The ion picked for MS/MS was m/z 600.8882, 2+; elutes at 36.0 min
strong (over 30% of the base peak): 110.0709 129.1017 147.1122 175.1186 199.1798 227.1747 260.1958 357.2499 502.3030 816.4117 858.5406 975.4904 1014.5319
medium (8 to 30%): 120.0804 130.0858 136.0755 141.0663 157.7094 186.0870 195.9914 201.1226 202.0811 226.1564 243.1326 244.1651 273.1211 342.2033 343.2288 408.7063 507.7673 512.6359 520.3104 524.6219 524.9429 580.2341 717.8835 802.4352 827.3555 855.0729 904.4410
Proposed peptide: KTIPIKYPLK
Probability correct: 99%
Modifications: none
Calculated monoisotopic mass: 1199.7642 Da
Precursor mass error: -1.9 ppm
Cleavages seen: 5 of 9
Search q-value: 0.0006
Protein: Isoleucine--tRNA ligase, cytoplasmic (IARS1, P41252)
Organism: Homo sapiens
Order not shown by the fragments: K1-I3, P4-K6
Identified fragments: 129.1017 y1-H2O, 130.0858 y1-NH3, 136.0755 Y immonium, 147.1122 y1, 260.1958 y2, 343.2288 b3, 357.2499 y3, 502.3030 y4-H2O, 520.3104 y4, 858.5406 y7

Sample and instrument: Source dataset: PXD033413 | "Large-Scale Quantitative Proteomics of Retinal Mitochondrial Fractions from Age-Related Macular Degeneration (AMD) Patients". The sample was prepared from Homo sapiens. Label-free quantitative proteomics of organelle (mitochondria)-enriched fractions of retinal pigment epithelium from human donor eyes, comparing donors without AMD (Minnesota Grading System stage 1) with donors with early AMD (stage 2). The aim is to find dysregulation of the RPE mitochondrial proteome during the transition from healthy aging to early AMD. Recorded for this sample: material: retinal pigment epithelium, organelle-enriched fraction; clinical group: early AMD (Minnesota Grading System stage 2). Digestion enzyme: trypsin. MS/MS acquired on Orbitrap Fusion Lumos.